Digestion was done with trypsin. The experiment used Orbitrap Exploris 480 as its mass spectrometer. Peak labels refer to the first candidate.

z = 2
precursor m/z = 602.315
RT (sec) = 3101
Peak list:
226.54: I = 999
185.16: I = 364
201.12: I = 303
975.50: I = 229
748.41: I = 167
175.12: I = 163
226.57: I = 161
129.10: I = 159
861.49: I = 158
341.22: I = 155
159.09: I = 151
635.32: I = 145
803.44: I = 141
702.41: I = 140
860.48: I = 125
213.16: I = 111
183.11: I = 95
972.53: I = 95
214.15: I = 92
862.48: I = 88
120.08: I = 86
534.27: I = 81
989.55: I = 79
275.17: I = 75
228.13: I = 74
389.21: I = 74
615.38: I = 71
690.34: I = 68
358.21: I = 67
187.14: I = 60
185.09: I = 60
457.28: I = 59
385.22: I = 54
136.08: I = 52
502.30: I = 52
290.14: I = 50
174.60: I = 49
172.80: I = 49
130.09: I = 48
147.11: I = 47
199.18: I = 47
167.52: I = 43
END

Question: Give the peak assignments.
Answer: 175.12 (y1); 290.14 (y2); 389.21 (y3); 502.30 (y4); 615.38 (y5); 702.41 (y6); 860.48 (y8); 975.50 (y9); 201.12 (a2)

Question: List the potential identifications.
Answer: EVDGTSLLVDR
Confidence: 99%
Likely interfering peptide: IVQILTMQQK (2+, m/z 601.35): 147.11 (y1); 213.16 (b2); 275.17 (y2); 341.22 (b3); 534.27 (y4); 635.32 (y5); 861.49 (y7); 989.55 (y8)